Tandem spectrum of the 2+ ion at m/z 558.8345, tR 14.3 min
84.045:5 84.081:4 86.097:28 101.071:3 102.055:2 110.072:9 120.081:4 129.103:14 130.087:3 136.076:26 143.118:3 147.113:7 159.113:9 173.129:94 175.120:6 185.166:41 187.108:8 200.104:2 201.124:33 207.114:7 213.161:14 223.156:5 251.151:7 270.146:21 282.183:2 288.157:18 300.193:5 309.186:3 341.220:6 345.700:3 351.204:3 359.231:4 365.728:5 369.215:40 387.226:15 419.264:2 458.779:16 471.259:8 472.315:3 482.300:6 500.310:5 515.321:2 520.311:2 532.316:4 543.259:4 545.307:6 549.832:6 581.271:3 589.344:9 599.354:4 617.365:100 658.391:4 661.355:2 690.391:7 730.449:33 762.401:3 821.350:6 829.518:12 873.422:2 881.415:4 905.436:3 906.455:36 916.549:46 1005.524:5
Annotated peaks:
147.113: y1+ +K
419.264: y4+ +GSK
520.311: y5+ +T
617.365: y6+ +P
309.186: y6++
730.449: y7+ +I
365.728: y7++
829.518: y8+ +V
916.549: y9+ +S
458.779: y9++
515.321: y10++ +L
201.124: b2+ +SL
288.157: b3+ +S
387.226: b4+ +V
500.310: b5+ +I
129.103: y1-H2O+
130.087: y1-NH3+
599.354: y6-H2O+
270.146: b3-H2O+
369.215: b4-H2O+
482.300: b5-H2O+
173.129: a2+
359.231: a4+
472.315: a5+
549.832: parent-H2O++
159.113: int(SV-CO)
185.166: int(VI-CO)
187.108: int(SV)
213.161: int(VI)
282.183: int(LSV-H2O)
300.193: int(LSV)
471.259: int(PTGSK)
84.081: immonium K-NH3
86.097: immonium L/I
Candidate: SLSVIPTGSKK (confident)
Modified residues: none
Formula: C49H89N13O16
Calculated monoisotopic mass: 1115.6550 Da
Precursor mass error: -0.5 ppm
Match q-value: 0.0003

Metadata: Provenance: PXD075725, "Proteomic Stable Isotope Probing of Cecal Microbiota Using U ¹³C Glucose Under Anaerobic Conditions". Peptides were generated by digestion with trypsin. Mass spectrometer: Orbitrap Fusion Lumos. Fragmentation method: HCD.